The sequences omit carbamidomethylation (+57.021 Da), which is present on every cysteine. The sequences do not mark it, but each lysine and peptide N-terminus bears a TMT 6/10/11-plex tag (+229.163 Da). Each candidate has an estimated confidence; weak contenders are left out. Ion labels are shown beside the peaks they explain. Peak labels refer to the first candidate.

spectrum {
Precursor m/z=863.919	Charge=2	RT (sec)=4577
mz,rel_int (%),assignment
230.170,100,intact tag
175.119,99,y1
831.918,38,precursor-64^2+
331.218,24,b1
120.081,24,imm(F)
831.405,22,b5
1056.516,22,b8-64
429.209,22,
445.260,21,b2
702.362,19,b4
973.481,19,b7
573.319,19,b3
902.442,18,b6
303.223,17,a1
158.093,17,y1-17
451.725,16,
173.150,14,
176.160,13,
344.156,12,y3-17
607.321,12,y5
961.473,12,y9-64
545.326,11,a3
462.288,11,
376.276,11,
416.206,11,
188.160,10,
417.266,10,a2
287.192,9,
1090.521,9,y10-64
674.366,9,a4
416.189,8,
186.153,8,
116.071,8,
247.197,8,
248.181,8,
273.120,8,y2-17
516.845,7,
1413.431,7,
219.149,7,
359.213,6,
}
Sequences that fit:
1) TNQEEAAM(ox)FVADR | 99%
Elemental formula: C69[13C]4H116N19[15N]O26S; Theoretical neutral mass: 1725.8195 Da; Share of listed intensity explained: 75%; Bond coverage: 9 of 12; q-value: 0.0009; Residues whose order the peaks leave open: F9-D12

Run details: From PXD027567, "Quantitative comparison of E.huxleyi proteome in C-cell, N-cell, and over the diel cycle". Derived from Emiliania huxleyi. Proteins were proteolysed with trypsin. The mass spectrometer used was Q Exactive HF, with HCD as the fragmentation method.